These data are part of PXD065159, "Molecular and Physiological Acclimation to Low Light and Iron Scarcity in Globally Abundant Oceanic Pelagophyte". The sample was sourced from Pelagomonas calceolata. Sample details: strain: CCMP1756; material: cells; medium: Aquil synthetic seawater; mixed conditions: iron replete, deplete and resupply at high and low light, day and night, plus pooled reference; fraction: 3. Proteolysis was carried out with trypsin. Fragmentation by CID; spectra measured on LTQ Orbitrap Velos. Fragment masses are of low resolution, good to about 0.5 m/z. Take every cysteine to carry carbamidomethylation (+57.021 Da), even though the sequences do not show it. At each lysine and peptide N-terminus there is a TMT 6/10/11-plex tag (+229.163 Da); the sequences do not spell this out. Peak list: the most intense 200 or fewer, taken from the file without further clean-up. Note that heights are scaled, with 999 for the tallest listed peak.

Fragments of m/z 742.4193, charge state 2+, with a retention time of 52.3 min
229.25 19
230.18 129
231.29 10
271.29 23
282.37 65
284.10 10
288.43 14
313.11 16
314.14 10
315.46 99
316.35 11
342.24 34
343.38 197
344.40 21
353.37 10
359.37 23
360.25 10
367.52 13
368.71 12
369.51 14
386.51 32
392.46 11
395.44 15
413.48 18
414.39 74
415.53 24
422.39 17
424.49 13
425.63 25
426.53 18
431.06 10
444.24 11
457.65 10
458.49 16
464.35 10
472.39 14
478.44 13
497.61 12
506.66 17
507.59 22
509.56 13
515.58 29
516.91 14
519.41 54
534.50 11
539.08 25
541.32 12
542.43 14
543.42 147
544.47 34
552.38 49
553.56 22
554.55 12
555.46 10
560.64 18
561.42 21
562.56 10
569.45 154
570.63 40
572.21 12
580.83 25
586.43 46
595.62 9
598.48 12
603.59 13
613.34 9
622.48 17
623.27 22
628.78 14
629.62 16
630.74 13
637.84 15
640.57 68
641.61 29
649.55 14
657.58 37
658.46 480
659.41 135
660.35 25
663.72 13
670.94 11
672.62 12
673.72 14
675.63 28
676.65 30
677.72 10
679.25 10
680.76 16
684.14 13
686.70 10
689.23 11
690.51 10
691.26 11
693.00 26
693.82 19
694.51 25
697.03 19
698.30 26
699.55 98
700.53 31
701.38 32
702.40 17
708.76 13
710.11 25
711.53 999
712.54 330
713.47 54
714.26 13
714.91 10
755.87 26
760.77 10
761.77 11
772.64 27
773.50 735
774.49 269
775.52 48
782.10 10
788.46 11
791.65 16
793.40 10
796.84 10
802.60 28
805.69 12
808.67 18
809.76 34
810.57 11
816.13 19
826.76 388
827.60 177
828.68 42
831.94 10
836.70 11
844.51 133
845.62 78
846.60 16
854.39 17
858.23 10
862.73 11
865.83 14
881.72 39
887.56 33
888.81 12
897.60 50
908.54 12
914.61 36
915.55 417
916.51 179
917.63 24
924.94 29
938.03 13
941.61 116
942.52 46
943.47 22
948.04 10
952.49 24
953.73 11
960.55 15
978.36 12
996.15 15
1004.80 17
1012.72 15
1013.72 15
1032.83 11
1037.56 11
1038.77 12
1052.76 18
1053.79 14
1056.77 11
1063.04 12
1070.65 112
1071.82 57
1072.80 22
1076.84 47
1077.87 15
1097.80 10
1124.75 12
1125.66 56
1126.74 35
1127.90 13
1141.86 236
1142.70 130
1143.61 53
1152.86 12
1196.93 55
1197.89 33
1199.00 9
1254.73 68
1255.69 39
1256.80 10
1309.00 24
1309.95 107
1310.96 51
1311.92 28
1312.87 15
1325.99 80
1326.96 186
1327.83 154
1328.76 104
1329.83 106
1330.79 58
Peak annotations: 359.37 y3 +ALR, 569.45 y5 +PI, 711.53 y7 +AA, 826.76 y8 +D, 941.61 y9 +D, 1070.65 y10 +E, 1141.86 y11 +A, 343.38 b1 +L, 414.39 b2 +A, 543.42 b3 +E, 658.46 b4 +D, 773.50 b5 +D, 844.51 b6 +A, 915.55 b7 +A, 1125.66 b9 +PI, 1309.95 b11 +AL, 271.29 y2-NH3, 694.51 y7-NH3, 897.60 b7-H2O, 315.46 a1, 887.56 a7, 415.53 b2 iso1, 544.47 b3 iso1, 570.63 y5 iso1, 659.41 b4 iso1, 712.54 y7 iso1, 774.49 b5 iso1, 827.60 y8 iso1, 845.62 b6 iso1, 916.51 b7 iso1, 942.52 y9 iso1, 1071.82 y10 iso1, 1126.74 b9 iso1, 1142.70 y11 iso1, 1310.96 b11 iso1
Peptide matches:
  LAEDDAAPIALR | firm
Modifications: only the fixed ones
Calculated mass: 1482.8245 Da
Intensity explained: 61%
Cleavages seen: 9 of 11
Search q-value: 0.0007
Measured neutral mass: 1482.824 Da
Order not fixed by the main ion series: P8-I9, A10-L11